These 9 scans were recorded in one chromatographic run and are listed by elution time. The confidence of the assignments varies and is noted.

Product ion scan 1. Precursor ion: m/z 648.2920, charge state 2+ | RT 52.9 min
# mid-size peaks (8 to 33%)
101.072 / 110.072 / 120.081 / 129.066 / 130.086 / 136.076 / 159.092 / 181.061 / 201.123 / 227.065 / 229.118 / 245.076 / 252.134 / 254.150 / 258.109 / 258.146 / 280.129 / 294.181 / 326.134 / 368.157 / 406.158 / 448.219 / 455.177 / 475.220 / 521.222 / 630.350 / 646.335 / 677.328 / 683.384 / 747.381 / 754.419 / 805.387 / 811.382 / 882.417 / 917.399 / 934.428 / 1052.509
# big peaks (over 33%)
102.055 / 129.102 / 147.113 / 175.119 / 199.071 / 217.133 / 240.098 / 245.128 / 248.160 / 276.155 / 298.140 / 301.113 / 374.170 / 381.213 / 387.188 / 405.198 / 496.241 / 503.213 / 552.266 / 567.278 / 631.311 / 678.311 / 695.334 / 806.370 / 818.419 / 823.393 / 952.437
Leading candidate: ES[Formyl]VEQQADSFK (0.55) / [Formyl]-ESVEQQADSFK (0.30) / something else (0.15)
From protein: Dynamin-like GTPase OPA1, mitochondrial (Opa1, P58281); Organism: Mus musculus
Ion assignments (first sequence): 147.113 [y1 +K]; 294.181 [y2 +F]; 381.213 [y3 +S]; 496.241 [y4 +D]; 567.278 [y5 +A]; 695.334 [y6 +Q]; 823.393 [y7 +Q]; 952.437 [y8 +E]; 245.076 [b2 +ES[Formyl]]; 129.102 [y1-H2O]; 130.086 [y1-NH3]; 677.328 [y6-H2O]; 678.311 [y6-NH3]; 805.387 [y7-H2O]; 806.370 [y7-NH3]; 934.428 [y8-H2O]; 227.065 [b2-H2O]; 326.134 [b3-H2O]; 455.177 [b4-H2O]; 102.055 [a1]; 101.072 [Imm-Q]; 120.081 [Imm-F]

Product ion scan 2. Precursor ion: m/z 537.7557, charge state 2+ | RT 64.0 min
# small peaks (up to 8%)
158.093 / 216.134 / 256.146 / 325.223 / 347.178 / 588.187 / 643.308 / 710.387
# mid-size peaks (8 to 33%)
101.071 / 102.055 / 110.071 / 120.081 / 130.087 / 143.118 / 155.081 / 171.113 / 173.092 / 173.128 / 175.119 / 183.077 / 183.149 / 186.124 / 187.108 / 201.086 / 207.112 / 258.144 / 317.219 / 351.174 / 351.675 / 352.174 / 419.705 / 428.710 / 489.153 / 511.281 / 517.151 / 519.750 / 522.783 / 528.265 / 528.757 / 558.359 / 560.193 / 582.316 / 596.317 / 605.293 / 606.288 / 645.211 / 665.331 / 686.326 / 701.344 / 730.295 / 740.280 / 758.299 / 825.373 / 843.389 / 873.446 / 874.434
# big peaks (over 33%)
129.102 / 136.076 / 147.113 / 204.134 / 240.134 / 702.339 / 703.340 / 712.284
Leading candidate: EAYEAGLIGK with an aluminium ion in place of three protons (+23.958 Da) (unlocalised) (0.90)
From protein: NADH dehydrogenase [ubiquinone] flavoprotein 1, mitochondrial (Ndufv1, Q91YT0); Organism: Mus musculus
Ion assignments: 147.113 [y1 +K]; 204.134 [y2 +G]; 317.219 [y3 +I]; 558.359 [y6 +AGL]; 874.434 [y8 +YE[Cation:Al]]; 201.086 [b2 +EA]; 517.151 [b4 +YE[Cation:Al]]; 588.187 [b5 +A]; 645.211 [b6 +G]; 758.299 [b7 +L]; 129.102 [y1-H2O]; 130.087 [y1-NH3]; 186.124 [y2-H2O]; 187.108 [y2-NH3]; 347.178 [y7-H2O++]; 428.710 [y8-H2O++]; 183.077 [b2-H2O]; 740.280 [b7-H2O]; 102.055 [a1]; 173.092 [a2]; 489.153 [a4]; 560.193 [a5]; 730.295 [a7]; 528.757 [precursor-H2O++]; 136.076 [Imm-Y]

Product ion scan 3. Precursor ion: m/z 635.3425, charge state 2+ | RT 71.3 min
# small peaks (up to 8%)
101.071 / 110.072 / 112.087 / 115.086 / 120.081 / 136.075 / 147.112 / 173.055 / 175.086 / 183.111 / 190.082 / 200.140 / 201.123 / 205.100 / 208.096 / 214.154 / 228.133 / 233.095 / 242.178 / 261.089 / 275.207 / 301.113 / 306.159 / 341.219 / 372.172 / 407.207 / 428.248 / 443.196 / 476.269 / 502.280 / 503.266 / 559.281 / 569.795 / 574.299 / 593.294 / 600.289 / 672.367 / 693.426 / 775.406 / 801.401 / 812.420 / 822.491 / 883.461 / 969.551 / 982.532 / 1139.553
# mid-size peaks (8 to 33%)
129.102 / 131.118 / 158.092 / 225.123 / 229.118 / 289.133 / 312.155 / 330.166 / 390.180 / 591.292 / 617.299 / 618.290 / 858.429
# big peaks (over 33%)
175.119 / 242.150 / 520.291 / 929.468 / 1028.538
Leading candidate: LQVAGEIT[Formyl]TGPR (0.45) / LQVAGEITT[Formyl]GPR (0.45) / something else (0.10)
Ion assignments (first sequence): 175.119 [y1 +R]; 559.281 [y5]; 672.367 [y6 +I]; 801.401 [y7 +E]; 858.429 [y8 +G]; 929.468 [y9 +A]; 1028.538 [y10 +V]; 242.150 [b2 +LQ]; 341.219 [b3 +V]; 158.092 [y1-NH3]; 569.795 [y11-H2O++]; 225.123 [b2-NH3]; 214.154 [a2]; 228.133 [internal-VAG]; 101.071 [Imm-Q]; 112.087 [Imm-R-NH3]

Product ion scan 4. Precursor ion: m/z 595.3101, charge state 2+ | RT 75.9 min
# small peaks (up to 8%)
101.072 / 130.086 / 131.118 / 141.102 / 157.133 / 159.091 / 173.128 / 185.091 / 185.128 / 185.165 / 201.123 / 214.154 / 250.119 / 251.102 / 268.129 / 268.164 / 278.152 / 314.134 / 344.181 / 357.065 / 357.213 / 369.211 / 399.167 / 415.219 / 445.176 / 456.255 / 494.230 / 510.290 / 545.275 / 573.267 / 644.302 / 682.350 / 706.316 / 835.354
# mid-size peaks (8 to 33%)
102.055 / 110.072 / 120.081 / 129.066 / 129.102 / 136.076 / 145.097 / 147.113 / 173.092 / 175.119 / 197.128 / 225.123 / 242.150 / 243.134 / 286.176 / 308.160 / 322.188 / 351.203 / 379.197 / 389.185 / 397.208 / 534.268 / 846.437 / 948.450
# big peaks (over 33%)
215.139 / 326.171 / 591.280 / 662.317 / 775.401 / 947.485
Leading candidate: EITALAPS[Formyl]TMK (0.80) / EITALAPST[Formyl]MK (0.10)
Ion assignments (first sequence): 147.113 [y1 +K]; 278.152 [y2 +M]; 379.197 [y3 +T]; 494.230 [y4 +S[Formyl]]; 591.280 [y5 +P]; 662.317 [y6 +A]; 775.401 [y7 +L]; 846.437 [y8 +A]; 947.485 [y9 +T]; 243.134 [b2 +EI]; 344.181 [b3 +T]; 415.219 [b4 +A]; 129.102 [y1-H2O]; 130.086 [y1-NH3]; 573.267 [y5-H2O]; 644.302 [y6-H2O]; 225.123 [b2-H2O]; 326.171 [b3-H2O]; 397.208 [b4-H2O]; 510.290 [b5-H2O]; 102.055 [a1]; 215.139 [a2]; 145.097 [internal-TA-CO]; 157.133 [internal-AL-CO]; 173.092 [internal-TA]; 185.128 [internal-AL]; 268.164 [internal-ITA-H2O]; 286.176 [internal-ITA]; 314.134 [internal-PS[Formyl]T]; 357.213 [internal-TALA]; 445.176 [internal-PS[Formyl]TM]

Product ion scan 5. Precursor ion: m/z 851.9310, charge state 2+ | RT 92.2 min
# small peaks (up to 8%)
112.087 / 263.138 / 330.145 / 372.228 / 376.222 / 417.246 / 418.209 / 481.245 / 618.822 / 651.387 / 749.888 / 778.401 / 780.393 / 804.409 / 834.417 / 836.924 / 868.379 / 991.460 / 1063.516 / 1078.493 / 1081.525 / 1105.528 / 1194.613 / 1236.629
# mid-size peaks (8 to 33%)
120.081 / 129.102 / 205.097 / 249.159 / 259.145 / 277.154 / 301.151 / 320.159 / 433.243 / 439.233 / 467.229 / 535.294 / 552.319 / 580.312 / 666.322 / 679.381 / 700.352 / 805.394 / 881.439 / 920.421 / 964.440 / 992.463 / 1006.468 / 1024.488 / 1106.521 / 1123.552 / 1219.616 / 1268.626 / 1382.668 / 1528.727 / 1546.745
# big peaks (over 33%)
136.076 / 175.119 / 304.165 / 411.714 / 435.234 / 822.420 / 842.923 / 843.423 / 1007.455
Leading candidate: FGVYLVSDGSSRPYR (0.99)
PTMs: none; Elemental formula: C77H115N21O23; Monoisotopic mass: 1701.8475 Da; Matched intensity: 85%; From protein: NADH dehydrogenase [ubiquinone] iron-sulfur protein 2, mitochondrial (Ndufs2, Q91WD5); Organism: Mus musculus
Ion assignments: 175.119 [y1 +R]; 435.234 [y3 +PY]; 822.420 [y7]; 411.714 [y7++]; 1024.488 [y9 +SD]; 1123.552 [y10 +V]; 1236.629 [y11 +L]; 618.822 [y11++]; 700.352 [y12++ +Y]; 749.888 [y13++ +V]; 778.401 [y14++ +G]; 205.097 [b2 +FG]; 304.165 [b3 +V]; 467.229 [b4 +Y]; 580.312 [b5 +L]; 679.381 [b6 +V]; 881.439 [b8 +SD]; 1268.626 [b12]; 1528.727 [b14 +PY]; 418.209 [y3-NH3]; 804.409 [y7-H2O]; 805.394 [y7-NH3]; 920.421 [y8-NH3]; 1006.468 [y9-H2O]; 1007.455 [y9-NH3]; 1105.528 [y10-H2O]; 1106.521 [y10-NH3]; 1219.616 [y11-NH3]; 1382.668 [y12-NH3]; 439.233 [a4]; 552.319 [a5]; 651.387 [a6]; 842.923 [precursor-H2O++]; 843.423 [precursor-NH3++]; 249.159 [internal-YL-CO]; 263.138 [internal-VY]; 277.154 [internal-YL]; 320.159 [internal-GVY]; 376.222 [internal-VYL]; 433.243 [internal-GVYL]; 112.087 [Imm-R-NH3]; 120.081 [Imm-F]; 136.076 [Imm-Y]

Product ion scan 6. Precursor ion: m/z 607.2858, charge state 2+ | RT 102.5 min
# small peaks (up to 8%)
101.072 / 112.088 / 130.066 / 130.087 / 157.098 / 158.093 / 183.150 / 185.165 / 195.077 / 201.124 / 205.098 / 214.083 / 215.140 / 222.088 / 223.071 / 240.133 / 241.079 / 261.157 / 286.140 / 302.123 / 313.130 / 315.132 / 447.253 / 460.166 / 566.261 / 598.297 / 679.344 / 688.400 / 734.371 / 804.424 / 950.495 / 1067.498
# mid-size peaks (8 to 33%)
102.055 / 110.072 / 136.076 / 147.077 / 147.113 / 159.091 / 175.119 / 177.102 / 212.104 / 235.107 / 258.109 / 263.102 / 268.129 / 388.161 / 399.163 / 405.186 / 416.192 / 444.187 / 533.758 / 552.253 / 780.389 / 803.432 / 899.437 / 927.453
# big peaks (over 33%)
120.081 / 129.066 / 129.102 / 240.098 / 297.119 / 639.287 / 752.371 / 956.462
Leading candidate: EQGFLS[Formyl]YWR (0.35) / something else (0.65)
Ion assignments: 175.119 [y1 +R]; 639.287 [y4 +S[Formyl]YW]; 752.371 [y5 +L]; 899.437 [y6 +F]; 956.462 [y7 +G]; 258.109 [b2 +EQ]; 315.132 [b3 +G]; 158.093 [y1-NH3]; 734.371 [y5-H2O]; 1067.498 [y8-NH3]; 533.758 [y8-H2O++]; 240.098 [b2-H2O]; 241.079 [b2-NH3]; 297.119 [b3-H2O]; 444.187 [b4-H2O]; 102.055 [a1]; 177.102 [internal-GF-CO]; 205.098 [internal-GF]; 261.157 [internal-FL]; 101.072 [Imm-Q]; 112.088 [Imm-R-NH3]; 120.081 [Imm-F]; 136.076 [Imm-Y]; 159.091 [Imm-W]

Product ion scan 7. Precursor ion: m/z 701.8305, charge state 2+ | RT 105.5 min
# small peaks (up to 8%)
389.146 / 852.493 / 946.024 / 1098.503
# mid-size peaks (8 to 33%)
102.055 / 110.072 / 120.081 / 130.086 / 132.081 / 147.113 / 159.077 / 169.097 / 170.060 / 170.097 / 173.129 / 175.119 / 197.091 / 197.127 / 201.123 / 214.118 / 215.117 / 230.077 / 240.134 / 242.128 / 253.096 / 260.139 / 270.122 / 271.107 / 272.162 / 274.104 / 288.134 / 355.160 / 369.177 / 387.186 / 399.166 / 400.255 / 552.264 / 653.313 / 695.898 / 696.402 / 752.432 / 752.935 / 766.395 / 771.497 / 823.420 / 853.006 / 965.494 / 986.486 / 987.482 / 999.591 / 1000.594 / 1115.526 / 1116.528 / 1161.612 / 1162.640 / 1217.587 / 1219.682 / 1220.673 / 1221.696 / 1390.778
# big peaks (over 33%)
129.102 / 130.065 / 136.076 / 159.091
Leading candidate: WTEYGLTFT[Formyl]EK (0.85) / something else (0.15)
PTMs: formylation on T9; Elemental formula: C66H91N13O21; Monoisotopic mass: 1401.6452 Da; Matched intensity: 41%; From protein: Non-selective voltage-gated ion channel VDAC1 (Vdac1, Q60932); Organism: Mus musculus
Ion assignments: 147.113 [y1 +K]; 552.264 [y4 +FT[Formyl]E]; 653.313 [y5 +T]; 766.395 [y6 +L]; 823.420 [y7 +G]; 986.486 [y8 +Y]; 1115.526 [y9 +E]; 288.134 [b2 +WT]; 129.102 [y1-H2O]; 130.086 [y1-NH3]; 387.186 [y3-H2O]; 1098.503 [y9-NH3]; 270.122 [b2-H2O]; 399.166 [b3-H2O]; 260.139 [a2]; 272.162 [internal-GLT]; 102.055 [Imm-E]; 120.081 [Imm-F]; 136.076 [Imm-Y]; 159.091 [Imm-W]

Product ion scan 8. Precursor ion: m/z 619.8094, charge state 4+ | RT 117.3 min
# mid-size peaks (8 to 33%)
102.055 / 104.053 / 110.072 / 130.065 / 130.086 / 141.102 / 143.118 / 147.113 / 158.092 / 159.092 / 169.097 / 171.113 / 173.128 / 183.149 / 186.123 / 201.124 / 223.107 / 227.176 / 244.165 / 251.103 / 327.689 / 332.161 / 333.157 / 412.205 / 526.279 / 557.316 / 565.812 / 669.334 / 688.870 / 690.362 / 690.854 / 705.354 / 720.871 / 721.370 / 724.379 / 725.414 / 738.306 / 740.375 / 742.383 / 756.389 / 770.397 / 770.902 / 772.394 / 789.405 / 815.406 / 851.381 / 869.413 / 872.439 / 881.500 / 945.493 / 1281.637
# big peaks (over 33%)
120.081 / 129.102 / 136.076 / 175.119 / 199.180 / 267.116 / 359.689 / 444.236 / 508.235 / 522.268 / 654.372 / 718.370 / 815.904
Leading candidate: MYKEEGLNAFYK[Carbamidomethyl]GVAPLWM[Oxidation]R (0.45) / MYKEEGLNAFYK[Carbamidomethyl]GVAPLW[Oxidation]MR (0.30) / something else (0.25)
Ion assignments (first sequence): 175.119 [y1 +R]; 508.235 [y3 +WM[Oxidation]]; 718.370 [y5 +PL]; 359.689 [y5++]; 789.405 [y6 +A]; 945.493 [y8 +GV]; 565.812 [y9++ +K[Carbamidomethyl]]; 720.871 [y11++ +FY]; 756.389 [y12++ +A]; 738.306 [b6]; 851.381 [b7 +L]; 158.092 [y1-NH3]; 444.236 [y3-CH4SO]; 557.316 [y4-CH4SO]; 654.372 [y5-CH4SO]; 327.689 [y5-CH4SO++]; 772.394 [y6-NH3]; 881.500 [y8-CH4SO]; 267.116 [a2]; 333.157 [internal-NAF]; 102.055 [Imm-E]; 104.053 [Imm-M]; 120.081 [Imm-F]; 136.076 [Imm-Y]; 159.092 [Imm-W]; 721.370 [y11++ iso1]

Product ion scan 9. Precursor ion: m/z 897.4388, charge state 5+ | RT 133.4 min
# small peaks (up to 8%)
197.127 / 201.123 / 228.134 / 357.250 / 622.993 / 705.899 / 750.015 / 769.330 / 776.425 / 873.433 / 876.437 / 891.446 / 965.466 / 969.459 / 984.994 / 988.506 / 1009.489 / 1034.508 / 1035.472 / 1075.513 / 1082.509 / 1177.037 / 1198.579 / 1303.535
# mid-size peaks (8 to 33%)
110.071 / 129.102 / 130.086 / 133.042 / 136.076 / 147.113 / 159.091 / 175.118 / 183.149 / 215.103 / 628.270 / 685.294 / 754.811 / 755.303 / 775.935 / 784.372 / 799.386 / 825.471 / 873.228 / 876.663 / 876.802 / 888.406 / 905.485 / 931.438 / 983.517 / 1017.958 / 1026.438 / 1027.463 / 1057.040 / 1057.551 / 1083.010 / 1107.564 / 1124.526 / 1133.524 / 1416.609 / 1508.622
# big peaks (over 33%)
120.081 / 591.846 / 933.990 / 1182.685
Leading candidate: EEMHLEDSANFIKYETNLTFVGC[Carbamidomethyl]VGM[Carbamidomethyl]LDPPRIEVASSVK (0.25) / EEMHLEDSANFIK[Carbamidomethyl]YETNLTFVGC[Carbamidomethyl]VGMLDPPRIEVASSVK (0.05) / something else (0.70)
Ion assignments (first sequence): 147.113 [y1 +K]; 1182.685 [y11]; 591.846 [y11++]; 705.899 [y13++ +LD]; 769.330 [b6]; 1303.535 [b11]; 1416.609 [b12 +I]; 1026.438 [b17++]; 1083.010 [b18++ +L]; 1133.524 [b19++ +T]; 129.102 [y1-H2O]; 130.086 [y1-NH3]; 1017.958 [b17-NH3++]; 1124.526 [b19-H2O++]; 110.071 [Imm-H]; 120.081 [Imm-F]; 133.042 [Imm-C(cam)]; 136.076 [Imm-Y]

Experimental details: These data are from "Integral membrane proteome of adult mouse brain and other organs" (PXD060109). Sample source (organism): Mus musculus. Sample details: genotype: wild type; material: heart; extract: integral membrane fraction (carbonate-extracted); time: adult. Protein digestion was performed with trypsin.